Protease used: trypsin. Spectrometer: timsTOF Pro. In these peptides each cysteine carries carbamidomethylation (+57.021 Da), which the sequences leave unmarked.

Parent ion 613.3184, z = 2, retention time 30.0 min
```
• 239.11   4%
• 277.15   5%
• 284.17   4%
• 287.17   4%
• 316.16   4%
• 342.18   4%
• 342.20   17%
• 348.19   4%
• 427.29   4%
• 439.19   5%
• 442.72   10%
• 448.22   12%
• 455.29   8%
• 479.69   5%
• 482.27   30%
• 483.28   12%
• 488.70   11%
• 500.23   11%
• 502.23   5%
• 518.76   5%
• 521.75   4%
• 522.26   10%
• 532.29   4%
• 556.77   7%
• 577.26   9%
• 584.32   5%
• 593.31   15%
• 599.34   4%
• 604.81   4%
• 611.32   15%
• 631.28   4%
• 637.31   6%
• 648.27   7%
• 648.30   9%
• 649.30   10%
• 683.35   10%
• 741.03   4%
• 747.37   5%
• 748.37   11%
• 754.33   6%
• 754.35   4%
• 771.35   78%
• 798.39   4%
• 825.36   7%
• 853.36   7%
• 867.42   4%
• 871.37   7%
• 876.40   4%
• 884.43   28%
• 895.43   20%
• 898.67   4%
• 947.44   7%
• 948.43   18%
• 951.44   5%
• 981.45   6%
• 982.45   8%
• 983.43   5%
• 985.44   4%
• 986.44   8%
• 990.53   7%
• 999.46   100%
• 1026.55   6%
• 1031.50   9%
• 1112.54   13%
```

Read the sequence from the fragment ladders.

Precursor (2+) at m/z 613.3184: neutral mass 1224.622 Da.

Stepping through the y ions from the C-terminus, beginning from water plus a proton (19.018):
y2 284.17: +265.15 = tentatively H + K, order unknown
y4 482.27: +198.10 = tentatively P + T, order unknown
y5 611.32: +129.05 = E
y6 771.35: +160.03 = C(+57.02)
y7 884.43: +113.08 = L/I
y8 999.46: +115.03 = D
y9 1112.54: +113.08 = L/I
From the last y ion to the whole peptide (MH+): 113.09 = L/I

b ions, from the N-terminus, starting at a proton (1.007):
b(n) 342.20: +341.19 = a gap that this step does not resolve
b(n) 455.29: +113.09 = L/I

Reading, N- to C-terminus: LLDLCE[198.10][265.15] (unresolved stretches are given as masses). Mass does not tell L from I, so L stands for either.

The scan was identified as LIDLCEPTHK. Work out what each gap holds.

Gap 198.10 -> PT (198.100)
Gap 265.15 -> HK (265.154)
Peptide mass: 1224.617 Da (calculated).

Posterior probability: 99%
Peak identities: 239.11 [TH internal], 284.17 [y(2)], 342.20 [b(3)], 427.29 [a(4)], 442.72 [y(7)^2+], 455.29 [b(4)], 482.27 [y(4)], 500.23 [y(8)^2+], 556.77 [y(9)^2+], 593.31 [y(5)-H2O], 611.32 [y(5)], 771.35 [y(6)], 884.43 [y(7)], 981.45 [y(8)-H2O], 999.46 [y(8)], 1112.54 [y(9)]
Probable second peptide in the scan: YLAEVATGDER [z=2] - 277.15 [b(2)], 348.19 [b(3)], 577.26 [y(5)], 648.30 [y(6)], 747.37 [y(7)], 876.40 [y(8)], 947.44 [y(9)]